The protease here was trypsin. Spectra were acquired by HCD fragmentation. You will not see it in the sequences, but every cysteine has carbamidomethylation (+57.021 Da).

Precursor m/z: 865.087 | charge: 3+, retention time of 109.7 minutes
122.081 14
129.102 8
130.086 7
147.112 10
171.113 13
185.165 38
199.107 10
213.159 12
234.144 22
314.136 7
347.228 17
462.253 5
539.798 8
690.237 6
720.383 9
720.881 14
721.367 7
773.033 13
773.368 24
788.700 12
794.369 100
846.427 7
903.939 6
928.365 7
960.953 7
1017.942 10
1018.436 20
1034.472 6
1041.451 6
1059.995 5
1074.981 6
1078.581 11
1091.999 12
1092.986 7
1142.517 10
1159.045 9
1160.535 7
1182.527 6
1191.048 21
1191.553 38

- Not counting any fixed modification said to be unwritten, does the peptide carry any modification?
  Yes: oxidation on M6.

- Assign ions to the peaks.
  y1-H2O (129.102) | y1-NH3 (130.086) | y1 (147.112) | a2 (185.165) | b2 (213.159) | y2 (234.144) | internal PTD (314.136) | y3 (347.228) | y4 (462.253) | y9++ (539.798) | internal PTDM(+15.99)ND (690.237) | y6-H2O (720.383) | y6-NH3 (721.367) | y20+++ (794.369) | y14++ (846.427) | y15++ (903.939) | y16++ (960.953) | y17++ (1034.472) | y18-CH4SO++ (1059.995) | y9 (1078.581) | y18++ (1091.999) | y19++ (1142.517) | y20-CH4SO++ (1159.045) | y20-NH3++ (1182.527) | y20++ (1191.048) | y20++ iso1 (1191.553)

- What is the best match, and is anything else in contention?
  {"IVPTDM(+15.99)NDQNLEEPSRYIDISK": "secure, 99%"}